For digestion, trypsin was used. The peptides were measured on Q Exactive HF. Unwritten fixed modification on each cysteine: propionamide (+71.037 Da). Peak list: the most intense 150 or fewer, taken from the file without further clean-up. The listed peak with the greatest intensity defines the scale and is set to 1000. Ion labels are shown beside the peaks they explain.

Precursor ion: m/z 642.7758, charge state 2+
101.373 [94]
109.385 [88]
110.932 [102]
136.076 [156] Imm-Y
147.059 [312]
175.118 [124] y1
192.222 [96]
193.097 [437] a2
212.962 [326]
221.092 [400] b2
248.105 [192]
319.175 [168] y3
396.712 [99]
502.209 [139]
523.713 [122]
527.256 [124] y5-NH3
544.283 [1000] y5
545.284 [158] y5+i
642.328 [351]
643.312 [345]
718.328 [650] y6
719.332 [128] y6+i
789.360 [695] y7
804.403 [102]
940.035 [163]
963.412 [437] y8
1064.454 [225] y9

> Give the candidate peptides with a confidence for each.
GYTCACPQGSR (confidence 0.99)

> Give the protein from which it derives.
Low-density lipoprotein receptor-related protein 2 (LRP2, F1N6H1), residues 4345 to 4355.

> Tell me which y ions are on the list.
y1, y3, y5, y6, y7, y8 and y9.

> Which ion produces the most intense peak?
m/z 544.283 is identified as y5, representing the last 5 residues (PQGSR), charge 1+.